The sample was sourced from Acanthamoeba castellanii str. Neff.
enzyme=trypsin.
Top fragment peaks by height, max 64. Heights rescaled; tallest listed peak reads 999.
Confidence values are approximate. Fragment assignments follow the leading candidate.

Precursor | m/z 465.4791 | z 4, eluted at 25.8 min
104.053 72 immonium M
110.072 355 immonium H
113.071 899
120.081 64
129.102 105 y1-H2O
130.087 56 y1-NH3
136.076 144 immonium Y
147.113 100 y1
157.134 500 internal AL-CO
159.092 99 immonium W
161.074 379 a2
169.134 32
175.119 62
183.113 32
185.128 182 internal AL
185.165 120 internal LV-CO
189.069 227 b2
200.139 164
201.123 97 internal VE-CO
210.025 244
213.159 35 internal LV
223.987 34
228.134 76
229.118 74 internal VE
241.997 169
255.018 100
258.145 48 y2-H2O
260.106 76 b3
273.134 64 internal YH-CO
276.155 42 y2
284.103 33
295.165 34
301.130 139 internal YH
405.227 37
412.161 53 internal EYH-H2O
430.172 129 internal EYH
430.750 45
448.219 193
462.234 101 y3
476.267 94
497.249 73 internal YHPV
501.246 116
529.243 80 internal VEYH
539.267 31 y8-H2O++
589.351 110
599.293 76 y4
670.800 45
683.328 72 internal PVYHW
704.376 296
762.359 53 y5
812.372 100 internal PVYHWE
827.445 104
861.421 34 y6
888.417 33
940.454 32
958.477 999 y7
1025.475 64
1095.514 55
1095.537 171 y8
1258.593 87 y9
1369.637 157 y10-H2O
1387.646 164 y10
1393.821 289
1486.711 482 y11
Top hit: GMALVEYHPVYHWEK
Match probability: 99%
Mods: none
Elemental formula: C88H123N21O22S
Monoisotopic mass: 1857.8872 Da
Mass error: +0.0 ppm
Bond coverage: 13 of 14
Measured neutral mass: 1857.887 Da
Stretches of unproven order: G1-M2